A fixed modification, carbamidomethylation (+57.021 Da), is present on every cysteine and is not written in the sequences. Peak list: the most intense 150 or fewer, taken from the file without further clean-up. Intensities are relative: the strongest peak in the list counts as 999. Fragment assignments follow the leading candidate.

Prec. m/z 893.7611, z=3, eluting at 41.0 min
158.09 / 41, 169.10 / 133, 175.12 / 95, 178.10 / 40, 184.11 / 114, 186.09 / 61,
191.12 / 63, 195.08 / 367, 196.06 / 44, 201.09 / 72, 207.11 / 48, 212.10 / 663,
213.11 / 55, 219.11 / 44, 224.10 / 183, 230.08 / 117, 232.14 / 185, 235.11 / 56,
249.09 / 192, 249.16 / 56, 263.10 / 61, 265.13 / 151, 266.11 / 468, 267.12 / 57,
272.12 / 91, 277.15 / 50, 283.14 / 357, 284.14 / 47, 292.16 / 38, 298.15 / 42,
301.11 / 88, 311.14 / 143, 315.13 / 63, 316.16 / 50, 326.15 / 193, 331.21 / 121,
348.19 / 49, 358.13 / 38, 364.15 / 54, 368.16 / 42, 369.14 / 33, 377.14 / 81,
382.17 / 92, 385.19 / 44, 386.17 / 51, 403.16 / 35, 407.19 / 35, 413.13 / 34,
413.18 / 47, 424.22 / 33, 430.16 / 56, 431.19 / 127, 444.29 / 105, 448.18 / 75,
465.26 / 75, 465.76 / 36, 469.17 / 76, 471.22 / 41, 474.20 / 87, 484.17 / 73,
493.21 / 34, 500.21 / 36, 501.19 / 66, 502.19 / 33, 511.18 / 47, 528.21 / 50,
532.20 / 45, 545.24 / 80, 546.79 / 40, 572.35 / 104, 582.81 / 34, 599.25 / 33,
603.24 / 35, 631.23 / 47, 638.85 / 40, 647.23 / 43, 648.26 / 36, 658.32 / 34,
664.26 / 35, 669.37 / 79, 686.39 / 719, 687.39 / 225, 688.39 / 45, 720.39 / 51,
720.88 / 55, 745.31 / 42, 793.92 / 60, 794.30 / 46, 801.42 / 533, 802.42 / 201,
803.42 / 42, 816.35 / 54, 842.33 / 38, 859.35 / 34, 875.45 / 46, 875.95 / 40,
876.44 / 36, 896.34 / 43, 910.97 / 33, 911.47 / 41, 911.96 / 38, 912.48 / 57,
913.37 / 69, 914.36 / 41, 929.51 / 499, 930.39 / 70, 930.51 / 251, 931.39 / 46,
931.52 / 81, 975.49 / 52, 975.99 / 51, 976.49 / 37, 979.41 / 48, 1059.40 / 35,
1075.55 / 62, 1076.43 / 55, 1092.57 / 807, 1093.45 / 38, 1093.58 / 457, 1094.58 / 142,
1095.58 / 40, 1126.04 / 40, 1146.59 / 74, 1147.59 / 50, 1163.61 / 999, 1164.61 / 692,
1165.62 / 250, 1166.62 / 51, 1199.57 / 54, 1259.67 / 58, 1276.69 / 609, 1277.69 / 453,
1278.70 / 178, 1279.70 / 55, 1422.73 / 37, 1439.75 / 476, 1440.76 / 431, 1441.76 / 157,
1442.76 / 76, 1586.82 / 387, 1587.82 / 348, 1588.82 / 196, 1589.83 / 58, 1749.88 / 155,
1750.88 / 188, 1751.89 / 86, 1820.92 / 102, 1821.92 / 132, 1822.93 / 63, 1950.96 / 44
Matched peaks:
175.12  y1 +R
232.14  y2 +G
331.21  y3 +V
444.29  y4 +I
572.35  y5 +Q
686.39  y6 +N
801.42  y7 +D
929.51  y8 +K
465.26  y8^2
1092.57  y9 +Y
546.79  y9^2
1163.61  y10 +A
1276.69  y11 +L
638.85  y11^2
1439.75  y12 +Y
720.39  y12^2
1586.82  y13 +F
793.92  y13^2
1749.88  y14 +Y
875.45  y14^2
1820.92  y15 +A
910.97  y15^2
975.49  y16^2 +E
212.10  b2 +NP
283.14  b3 +A
545.24  b5 +FD
859.35  b8 +NAE
930.39  b9 +A
1093.45  b10 +Y
158.09  y1-17
669.37  y6-17
912.48  y8-17
1075.55  y9-17
1146.59  y10-17
1259.67  y11-17
1422.73  y12-17
195.08  b2-17
265.13  b3-18
266.11  b3-17
413.18  b4-17
528.21  b5-17
842.33  b8-17
913.37  b9-17
1076.43  b10-17
184.11  a2
169.10  int(PA)
186.09  int(NA)
191.12  int(AF-28)
201.09  int(AE)
207.11  int(AY-28)
219.11  int(AF)
230.08  int(DN)
235.11  int(AY)
249.16  int(YL-28)
263.10  int(FD)
272.12  int(AEA)
277.15  int(YL)
292.16  int(YK)
301.11  int(DNA)
311.14  int(YF)
315.13  int(NAE)
316.16  int(PAF)
348.19  int(YLA)
358.13  int(DNQ)
364.15  int(EAY)
377.14  int(FDN)
382.17  int(AYF)
386.17  int(NAEA)
407.19  int(YKD)
424.22  int(FYL)
430.16  int(DNAE)
431.19  int(PAFD)
448.18  int(AFDN)
471.22  int(DNQI)
474.20  int(YFY)
213.11  b2+i
267.12  b3-17+i
284.14  b3+i
465.76  y8^2+i
687.39  y6+i
688.39  y6+2i
720.88  y12^2+i
802.42  y7+i
803.42  y7+2i
875.95  y14^2+i
876.44  y14^2+2i
911.47  y15^2+i
914.36  b9-17+i
930.51  y8+i
931.39  b9+i
931.52  y8+2i
975.99  y16^2+i
976.49  y16^2+2i
1093.58  y9+i
1094.58  y9+2i
1095.58  y9+3i
1147.59  y10-17+i
1164.61  y10+i
1165.62  y10+2i
1166.62  y10+3i
1277.69  y11+i
1278.70  y11+2i
1279.70  y11+3i
1440.76  y12+i
1441.76  y12+2i
1442.76  y12+3i
1587.82  y13+i
1588.82  y13+2i
1589.83  y13+3i
1750.88  y14+i
1751.89  y14+2i
1821.92  y15+i
1822.93  y15+2i
Best hit: NPAFDNAEAYFYLAYKDNQIVGR
Match confidence: 99%
Modifications: none; Molecular formula: C123H175N31O37; Theoretical neutral mass: 2678.2765 Da; Matched intensity: 89%; Bond coverage: 19 of 22; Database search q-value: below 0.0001; Protein: GTP cyclohydrolase (Fjoh_2421, A5FH77); Residues: 47-69; Protein's organism: Flavobacterium johnsoniae; Residues whose order the peaks leave open: N1-P2, F4-D5, N6-A7

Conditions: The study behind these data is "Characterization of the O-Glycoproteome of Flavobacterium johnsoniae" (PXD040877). Source species: Flavobacterium johnsoniae UW101. Experimental condition: strain: UW101; material: soluble fraction; extract: SDS-PAGE gel bands, trypsin digest. The protein sample was treated with trypsin for digestion. Data were collected on Orbitrap Fusion Lumos.